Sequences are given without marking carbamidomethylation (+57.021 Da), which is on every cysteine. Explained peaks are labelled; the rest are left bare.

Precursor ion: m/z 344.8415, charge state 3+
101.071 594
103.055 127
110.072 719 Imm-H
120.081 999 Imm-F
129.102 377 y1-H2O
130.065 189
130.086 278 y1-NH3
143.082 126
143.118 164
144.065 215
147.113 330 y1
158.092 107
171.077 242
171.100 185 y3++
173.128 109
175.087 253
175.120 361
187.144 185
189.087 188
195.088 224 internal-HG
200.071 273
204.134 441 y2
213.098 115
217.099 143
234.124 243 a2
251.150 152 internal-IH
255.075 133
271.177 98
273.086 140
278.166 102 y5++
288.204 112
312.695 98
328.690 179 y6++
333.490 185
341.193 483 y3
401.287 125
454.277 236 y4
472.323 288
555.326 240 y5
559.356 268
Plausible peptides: {"NFDTTIHGK": 0.99}
Molecular formula: C45H69N13O15
Protein's organism: Pteropus alecto
Residues whose order the peaks leave open: N1-D3

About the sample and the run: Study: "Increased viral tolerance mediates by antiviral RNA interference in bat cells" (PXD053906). Biological source: Pteropus alecto. Sample details: strain: PaKi (bat kidney cell line); material: cell lysate immunoprecipitate; treatment: Sindbis virus (SINV-GFP) infection; dose: MOI 0.5; time: 24 h post infection; extract: J2 anti-dsRNA antibody pull-down. Proteolytic enzyme: trypsin. Spectra were acquired by HCD fragmentation; the instrument was Q Exactive HF.